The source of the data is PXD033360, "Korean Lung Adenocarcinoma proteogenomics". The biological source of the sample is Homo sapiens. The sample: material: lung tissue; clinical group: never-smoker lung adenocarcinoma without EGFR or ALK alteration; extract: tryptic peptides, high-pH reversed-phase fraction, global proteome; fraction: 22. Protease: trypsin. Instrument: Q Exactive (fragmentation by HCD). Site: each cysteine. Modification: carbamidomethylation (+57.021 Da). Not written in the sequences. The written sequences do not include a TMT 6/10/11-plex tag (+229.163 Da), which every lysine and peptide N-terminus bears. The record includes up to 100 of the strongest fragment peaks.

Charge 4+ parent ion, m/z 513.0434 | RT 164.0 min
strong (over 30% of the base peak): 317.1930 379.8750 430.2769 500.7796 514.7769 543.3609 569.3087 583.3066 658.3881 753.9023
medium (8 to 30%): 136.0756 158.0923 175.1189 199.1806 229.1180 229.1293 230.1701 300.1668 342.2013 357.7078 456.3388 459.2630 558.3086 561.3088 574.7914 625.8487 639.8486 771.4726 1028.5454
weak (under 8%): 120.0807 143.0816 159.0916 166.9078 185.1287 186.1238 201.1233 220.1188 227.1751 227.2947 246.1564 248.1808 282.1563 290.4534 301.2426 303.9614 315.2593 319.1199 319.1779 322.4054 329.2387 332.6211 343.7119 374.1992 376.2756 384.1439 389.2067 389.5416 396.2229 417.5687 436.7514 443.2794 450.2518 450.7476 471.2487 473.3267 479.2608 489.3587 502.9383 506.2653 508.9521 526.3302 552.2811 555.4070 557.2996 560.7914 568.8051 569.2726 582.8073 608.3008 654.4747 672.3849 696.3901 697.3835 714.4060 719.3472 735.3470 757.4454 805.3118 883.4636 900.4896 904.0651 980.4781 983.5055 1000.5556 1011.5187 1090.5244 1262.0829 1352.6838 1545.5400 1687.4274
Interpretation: VNDRWQHLLDLIAAR - 99%
Error: -1.8 ppm | Taxon: Homo sapiens | Residues whose order the peaks leave open: none
Interpreted peaks: 143.0816 (int(AA)); 158.0923 (y1-NH3); 159.0916 (W immonium); 175.1189 (y1); 185.1287 (int(IA)); 199.1806 (int(LL-CO)); 201.1233 (int(LD-CO)); 227.1751 (int(LL)); 229.1180 (int(LD)); 229.1293 (y2-NH3); 230.1701 (whole tag); 246.1564 (y2); 300.1668 (y3-NH3); 301.2426 (a1); 317.1930 (y3); 329.2387 (b1); 342.2013 (int(LLD)); 357.7078 (b4(2+)); 389.2067 (b7(3+)); 430.2769 (y4); 443.2794 (b2); 450.7476 (b5(2+)); 471.2487 (int(RWQ)); 479.2608 (int(HLLD)); 502.9383 (b10(3+)); 506.2653 (b6-NH3(2+)); 514.7769 (b6(2+)); 526.3302 (y5-NH3); 543.3609 (y5); 558.3086 (b3); 574.7914 (b7-NH3(2+)); 583.3066 (b7(2+)); 608.3008 (int(RWQH)); 639.8486 (b8(2+)); 658.3881 (y6); 696.3901 (b9(2+)); 697.3835 (b4-NH3); 714.4060 (b4); 753.9023 (b10(2+)); 771.4726 (y7); 883.4636 (b5-NH3); 900.4896 (b5); 1000.5556 (a6); 1011.5187 (b6-NH3); 1028.5454 (b6)